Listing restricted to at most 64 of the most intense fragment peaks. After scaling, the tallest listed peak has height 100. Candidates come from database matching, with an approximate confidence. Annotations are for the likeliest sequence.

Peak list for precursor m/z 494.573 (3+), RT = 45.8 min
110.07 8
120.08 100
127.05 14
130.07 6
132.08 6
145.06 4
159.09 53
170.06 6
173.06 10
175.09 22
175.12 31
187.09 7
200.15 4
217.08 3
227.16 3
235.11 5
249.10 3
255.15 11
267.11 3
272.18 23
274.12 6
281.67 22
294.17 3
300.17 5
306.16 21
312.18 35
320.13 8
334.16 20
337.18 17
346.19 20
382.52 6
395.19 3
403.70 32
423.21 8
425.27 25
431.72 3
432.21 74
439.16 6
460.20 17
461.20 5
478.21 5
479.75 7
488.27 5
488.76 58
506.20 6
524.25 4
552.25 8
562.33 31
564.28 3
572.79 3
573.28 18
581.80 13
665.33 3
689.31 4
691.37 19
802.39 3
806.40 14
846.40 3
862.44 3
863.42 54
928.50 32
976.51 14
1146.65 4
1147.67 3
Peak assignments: 175.12 = y1+ +R; 312.18 = y2+ +H; 425.27 = y3+ +I; 562.33 = y4+ +H; 281.67 = y4++; 691.37 = y5+ +E; 346.19 = y5++; 806.40 = y6+ +N[Deamidated]; 403.70 = y6++; 863.42 = y7+ +G; 432.21 = y7++; 976.51 = y8+ +L; 488.76 = y8++; 581.80 = y9++ +W; 173.06 = b2+ +GD; 320.13 = b3+ +F; 506.20 = b4+ +W; 294.17 = y2-H2O+; 337.18 = y5-H2O++; 395.19 = y6-NH3++; 846.40 = y7-NH3+; 423.21 = y7-H2O++; 479.75 = y8-H2O++; 572.79 = y9-H2O++; 573.28 = y9-NH3++; 145.06 = a2+; 478.21 = a4+; 249.10 = int. EH-H2O; 267.11 = int. EH; 272.18 = int. WL-CO; 300.17 = int. WL; 306.16 = int. FW-CO; 334.16 = int. FW; 439.16 = int. GN[Deamidated]EH; 110.07 = imm H; 120.08 = imm F; 159.09 = imm W
Suggested sequence: GDFWLGN[Deamidated]EHIHR
Conf.: 0.99
Mods: deamidation on N7
Calculated mass: 1480.6848 Da
Intensity explained: 80%
Bonds covered: 10 of 11
Species: Homo sapiens

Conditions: Sample source (organism): Homo sapiens. The proteins were cleaved with trypsin. The fragments were produced by HCD.